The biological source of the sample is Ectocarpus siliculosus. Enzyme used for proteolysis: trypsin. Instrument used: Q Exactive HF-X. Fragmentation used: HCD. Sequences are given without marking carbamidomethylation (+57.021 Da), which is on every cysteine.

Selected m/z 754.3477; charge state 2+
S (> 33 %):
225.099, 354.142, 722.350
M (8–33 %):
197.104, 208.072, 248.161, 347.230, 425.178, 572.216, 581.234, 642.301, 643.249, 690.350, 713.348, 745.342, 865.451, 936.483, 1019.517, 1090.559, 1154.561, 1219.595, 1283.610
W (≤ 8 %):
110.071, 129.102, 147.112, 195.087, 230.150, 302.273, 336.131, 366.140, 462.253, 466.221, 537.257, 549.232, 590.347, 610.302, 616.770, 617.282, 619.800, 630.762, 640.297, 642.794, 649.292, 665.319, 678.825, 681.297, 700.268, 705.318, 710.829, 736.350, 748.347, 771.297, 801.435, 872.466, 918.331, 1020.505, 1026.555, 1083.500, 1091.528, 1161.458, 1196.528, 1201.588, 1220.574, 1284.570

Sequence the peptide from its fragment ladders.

The 2+ precursor at m/z 754.3477 corresponds to a neutral mass of 1506.681 Da.

The y ladder begins at 19.018 (water plus a proton) and is read from the C-terminus:
y1 147.112: +128.094 = K
y2 248.161: +101.049 = T
y3 347.230: +99.069 = V
y4 462.253: +115.023 = D
y5 590.347: +128.094 = K
y(n) 865.451: +275.104 = a gap (could be M(+15.99) + Q, in either order)
y(n) 936.483: +71.032 = A
y(n) 1083.500: +147.017 = M(+15.99)
Intact peptide (MH+) less the final y ion: 424.19 = an unresolved gap

The b-ion series, read from the N-terminus, with a start of 1.007 (one proton):
b2 225.099: +224.092 = a gap (could be H + S, in either order)
b3 354.142: +129.043 = E
b4 425.178: +71.036 = A
b5 572.216: +147.038 = M(+15.99)
b6 643.249: +71.033 = A
b7 700.268: +57.019 = G
b8 771.297: +71.029 = A
b9 918.331: +147.034 = M(+15.99)
b11 1161.458: +243.127 = a gap (could be D + K, or R + S, in either order)
Gap between the last b ion and the whole peptide (MH+, less water): 328.22 = an unresolved gap

These steps get as far as [gap 224.092]EAM[Oxidation]AGAM[Oxidation]KDVTK, leaving the gaps open.

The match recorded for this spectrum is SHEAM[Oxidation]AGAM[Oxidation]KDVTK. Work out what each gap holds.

SH accounts for the 224.092 gap (calc. 224.091).
Whole peptide: calculated 1506.681 Da, measured 1506.681.

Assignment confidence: 99%
Assigned peaks: {"precursor-CH4SO++": 722.350, "b2": 225.099, "b3": 354.142, "y2": 248.161, "b4": 425.178, "y12-CH4SO": 1219.595, "y11-CH4SO": 1090.559, "b5": 572.216, "y11": 1154.561, "a2": 197.104, "y9": 936.483, "precursor-H2O++": 745.342, "y12": 1283.610, "y3": 347.230, "b6": 643.249, "b11++": 581.234, "y8": 865.451, "y10-CH4SO": 1019.517, "y12++": 642.301, "y13++": 710.829, "y1-H2O": 129.102, "y10": 1083.500, "y4": 462.253, "y1": 147.112, "b13++": 681.297, "b8": 771.297, "b3-H2O": 336.131, "y2-H2O": 230.150, "y12-CH4SO++": 610.302, "b11": 1161.458, "y5": 590.347, "imm. H": 110.071, "b12-CH4SO": 1196.528, "b9": 918.331, "b12++": 630.762, "b7": 700.268}